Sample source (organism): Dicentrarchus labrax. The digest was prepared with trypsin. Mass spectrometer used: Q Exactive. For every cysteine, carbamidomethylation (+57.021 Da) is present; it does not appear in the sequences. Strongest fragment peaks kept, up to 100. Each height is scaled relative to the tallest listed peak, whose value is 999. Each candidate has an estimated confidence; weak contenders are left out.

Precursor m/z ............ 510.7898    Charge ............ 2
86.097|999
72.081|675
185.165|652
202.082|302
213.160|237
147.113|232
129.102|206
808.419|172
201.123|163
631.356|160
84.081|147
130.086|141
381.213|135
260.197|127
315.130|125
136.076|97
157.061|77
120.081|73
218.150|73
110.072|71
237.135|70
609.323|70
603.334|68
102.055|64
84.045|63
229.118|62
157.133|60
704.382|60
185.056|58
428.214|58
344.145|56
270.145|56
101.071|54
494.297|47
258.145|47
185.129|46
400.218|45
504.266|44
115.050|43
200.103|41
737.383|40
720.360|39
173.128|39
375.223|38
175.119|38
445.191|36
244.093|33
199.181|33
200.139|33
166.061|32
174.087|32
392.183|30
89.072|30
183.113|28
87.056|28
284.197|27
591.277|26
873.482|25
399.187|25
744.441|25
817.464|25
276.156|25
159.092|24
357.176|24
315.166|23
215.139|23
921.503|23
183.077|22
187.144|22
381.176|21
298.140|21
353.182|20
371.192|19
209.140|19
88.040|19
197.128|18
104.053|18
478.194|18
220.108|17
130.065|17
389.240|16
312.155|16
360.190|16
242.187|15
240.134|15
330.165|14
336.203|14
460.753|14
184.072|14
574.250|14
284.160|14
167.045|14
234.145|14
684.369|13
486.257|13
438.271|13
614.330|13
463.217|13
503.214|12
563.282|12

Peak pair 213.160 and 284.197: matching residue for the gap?
gap=71.037; residue=alanine (A); residue mass=71.037

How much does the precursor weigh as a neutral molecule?
Applying (m/z − 1.00728) × 2 yields 1019.565 Da.

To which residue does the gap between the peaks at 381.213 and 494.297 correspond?
The two peaks differ by 113.084; this matches leucine or isoleucine (L/I), residue mass 113.084.

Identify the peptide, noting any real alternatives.
VLAQDIYAK
Confidence in the match: confident
Alternative assignments: nothing close

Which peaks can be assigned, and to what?
147.113 is y1, 218.150 is y2, 381.213 is y3, 494.297 is y4, 609.323 is y5, 737.383 is y6, 808.419 is y7, 921.503 is y8, 213.160 is b2, 284.197 is b3, 129.102 is y1-H2O, 130.086 is y1-NH3, 200.139 is y2-H2O, 201.123 is y2-NH3, 720.360 is y6-NH3, 360.190 is y6-H2O^2, 185.165 is a2, 157.133 is int(LA-CO), 185.129 is int(LA), 200.103 is int(AQ), 229.118 is int(DI), 244.093 is int(QD), 315.130 is int(AQD), 357.176 is int(QDI), 392.183 is int(DIY), 428.214 is int(LAQD), 463.217 is int(DIYA), 72.081 is imm. V, 84.045 is imm. Q-NH3, 84.081 is imm. K-NH3, 86.097 is imm. L/I, 88.040 is imm. D, 101.071 is imm. Q, 136.076 is imm. Y

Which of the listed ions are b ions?
b2 and b3.